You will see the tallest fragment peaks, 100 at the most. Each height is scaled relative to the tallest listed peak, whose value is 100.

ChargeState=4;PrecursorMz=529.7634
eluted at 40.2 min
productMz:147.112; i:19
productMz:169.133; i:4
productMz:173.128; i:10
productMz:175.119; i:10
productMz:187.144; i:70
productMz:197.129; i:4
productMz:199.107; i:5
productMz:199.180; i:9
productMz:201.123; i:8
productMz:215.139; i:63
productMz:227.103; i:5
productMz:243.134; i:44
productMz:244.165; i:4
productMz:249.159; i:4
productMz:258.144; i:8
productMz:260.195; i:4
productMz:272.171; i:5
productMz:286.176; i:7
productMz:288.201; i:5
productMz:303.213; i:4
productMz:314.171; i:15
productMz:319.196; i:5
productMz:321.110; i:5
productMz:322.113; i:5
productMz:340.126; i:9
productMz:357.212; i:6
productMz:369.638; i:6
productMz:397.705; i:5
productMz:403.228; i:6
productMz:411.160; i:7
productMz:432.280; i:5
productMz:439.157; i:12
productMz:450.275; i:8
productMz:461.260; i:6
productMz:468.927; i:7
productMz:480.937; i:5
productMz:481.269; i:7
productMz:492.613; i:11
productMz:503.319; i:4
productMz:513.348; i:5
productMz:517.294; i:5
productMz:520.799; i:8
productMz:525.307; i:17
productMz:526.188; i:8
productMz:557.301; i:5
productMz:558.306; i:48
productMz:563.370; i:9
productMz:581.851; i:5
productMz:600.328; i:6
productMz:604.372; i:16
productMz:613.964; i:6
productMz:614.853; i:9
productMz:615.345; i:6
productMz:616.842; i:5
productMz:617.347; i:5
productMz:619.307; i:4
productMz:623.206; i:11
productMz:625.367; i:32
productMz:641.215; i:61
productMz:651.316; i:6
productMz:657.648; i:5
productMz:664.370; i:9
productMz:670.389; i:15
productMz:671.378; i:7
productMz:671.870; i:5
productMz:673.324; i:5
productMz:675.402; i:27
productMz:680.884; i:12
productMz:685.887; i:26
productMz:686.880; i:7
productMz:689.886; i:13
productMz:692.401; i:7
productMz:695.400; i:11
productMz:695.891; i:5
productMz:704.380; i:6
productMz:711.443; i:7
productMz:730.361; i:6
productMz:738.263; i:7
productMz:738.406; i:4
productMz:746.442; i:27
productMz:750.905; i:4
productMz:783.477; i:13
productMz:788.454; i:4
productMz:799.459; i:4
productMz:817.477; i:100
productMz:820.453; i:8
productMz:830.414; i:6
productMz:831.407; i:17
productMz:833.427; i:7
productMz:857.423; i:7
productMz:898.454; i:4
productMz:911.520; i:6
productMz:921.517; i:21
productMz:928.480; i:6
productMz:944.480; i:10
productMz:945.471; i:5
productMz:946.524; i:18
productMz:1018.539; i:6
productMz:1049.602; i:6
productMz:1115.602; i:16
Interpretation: DSHADDPESIKTQELFRK (confidence 0.99)
Formula: C90H142N26O33; Error: +0.6 ppm; Intensity explained: 27%; Cleavages seen: 15 of 17; Organism: Mus musculus
What each peak is: y1 = 147.112, y2 = 303.213, b6++ = 321.110, b3-H2O = 322.113, b3 = 340.126, b7++ = 369.638, b4 = 411.160, internal HADD = 439.157, y3 = 450.275, y7++ = 461.260, y12+++ = 492.613, y8++ = 525.307, b5 = 526.188, y4 = 563.370, y9++ = 581.851, y10-NH3++ = 616.842, y10-NH3++ M+1 = 617.347, b6-H2O = 623.206, y10++ = 625.367, b6 = 641.215, y11-H2O++ = 680.884, y11++ = 689.886, y5 = 692.401, b7 = 738.263, y12++ = 738.406, y6 = 820.453, y7 = 921.517, y8 = 1049.602
Probably co-isolated: LEAAATALATK, 2+, precursor 530.31. Ions: b2 = 243.134, b3 = 314.171, y3 = 319.196, y4 = 432.280, y5 = 503.319, y7 = 675.402, y8 = 746.442, y9 = 817.477

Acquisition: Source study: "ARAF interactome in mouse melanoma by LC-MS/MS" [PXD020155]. The sample comes from Mus musculus. Sample conditions: strain: NRAS-mutated mouse melanoma cells; material: cultured melanoma cells; medium: HAM F-12 with 10% fetal bovine serum; extract: anti-ARAF immunoprecipitation, on-bead tryptic digest. Proteolysis: trypsin. Recorded with HCD fragmentation (instrument: Q Exactive HF-X).